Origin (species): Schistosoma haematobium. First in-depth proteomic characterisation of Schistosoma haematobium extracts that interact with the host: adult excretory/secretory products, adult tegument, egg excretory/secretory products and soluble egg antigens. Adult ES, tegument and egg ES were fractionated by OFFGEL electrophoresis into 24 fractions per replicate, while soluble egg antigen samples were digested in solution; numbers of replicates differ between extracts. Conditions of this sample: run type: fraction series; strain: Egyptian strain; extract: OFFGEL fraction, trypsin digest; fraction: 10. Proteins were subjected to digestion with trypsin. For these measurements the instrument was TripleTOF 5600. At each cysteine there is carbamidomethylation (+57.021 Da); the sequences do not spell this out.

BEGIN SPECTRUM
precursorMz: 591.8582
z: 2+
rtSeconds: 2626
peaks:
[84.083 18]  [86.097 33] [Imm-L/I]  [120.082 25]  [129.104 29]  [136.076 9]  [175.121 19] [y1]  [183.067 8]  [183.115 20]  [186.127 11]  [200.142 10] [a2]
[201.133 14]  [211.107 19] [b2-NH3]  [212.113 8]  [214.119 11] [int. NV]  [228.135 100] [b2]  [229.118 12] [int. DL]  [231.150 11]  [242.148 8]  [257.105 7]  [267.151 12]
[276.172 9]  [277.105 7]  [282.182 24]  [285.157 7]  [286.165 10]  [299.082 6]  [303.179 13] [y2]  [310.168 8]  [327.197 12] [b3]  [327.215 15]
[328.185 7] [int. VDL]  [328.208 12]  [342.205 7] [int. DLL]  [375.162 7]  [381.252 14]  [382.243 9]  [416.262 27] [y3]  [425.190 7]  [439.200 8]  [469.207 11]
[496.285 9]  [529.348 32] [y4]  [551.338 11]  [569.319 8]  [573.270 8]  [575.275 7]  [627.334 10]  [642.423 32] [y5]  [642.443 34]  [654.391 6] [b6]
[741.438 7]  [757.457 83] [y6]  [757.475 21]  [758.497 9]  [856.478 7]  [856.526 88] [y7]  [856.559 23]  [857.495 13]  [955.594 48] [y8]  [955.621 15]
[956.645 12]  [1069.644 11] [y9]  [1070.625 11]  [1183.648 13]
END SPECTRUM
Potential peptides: {"LNVVDLLLQR": 0.99}
Elemental formula: C53H95N15O15 | Theoretical neutral mass: 1181.7132 Da | Mass error: -9.6 ppm | Bond coverage: 9 of 9 | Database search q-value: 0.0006 | Measured neutral mass: 1181.702 Da